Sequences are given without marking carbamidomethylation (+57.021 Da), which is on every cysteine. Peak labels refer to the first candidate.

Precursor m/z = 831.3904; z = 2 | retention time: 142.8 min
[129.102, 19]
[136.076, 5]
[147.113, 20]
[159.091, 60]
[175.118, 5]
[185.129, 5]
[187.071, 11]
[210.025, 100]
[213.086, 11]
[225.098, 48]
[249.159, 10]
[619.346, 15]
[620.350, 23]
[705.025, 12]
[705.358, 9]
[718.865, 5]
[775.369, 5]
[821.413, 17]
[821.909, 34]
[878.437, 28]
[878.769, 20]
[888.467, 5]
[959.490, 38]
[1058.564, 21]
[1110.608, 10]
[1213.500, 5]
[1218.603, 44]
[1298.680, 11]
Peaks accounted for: 775.369 [y6+], 888.467 [y7+ +L], 959.490 [y8+ +A], 1058.564 [y9+ +V], 1218.603 [y10+ +C], 187.071 [b2+ +GE], 136.076 [Imm-Y], 159.091 [Imm-W]
Likeliest peptide: GEAWCVALAEHYKQ, probability 0.90
PTMs: only the fixed ones; Chemical formula: C74H108N20O22S; Monoisotopic mass: 1660.7668 Da; Mass error: -0.3 ppm; Explained intensity: 32%; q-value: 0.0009; Protein's organism: Pseudomonas putida; Residues the ladder does not order: G1-E2, A3-W4, A9-Q14

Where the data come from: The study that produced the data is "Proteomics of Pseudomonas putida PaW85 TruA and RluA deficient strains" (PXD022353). organism=Pseudomonas putida KT2440. Sample details: strain: PaW85 (KT2440 isogenic); material: whole cells; genotype: rluA deletion; medium: M9 glucose + casamino acids; time: mid-log phase. The protein sample was treated with trypsin for digestion. Acquisition was done on LTQ Orbitrap XL.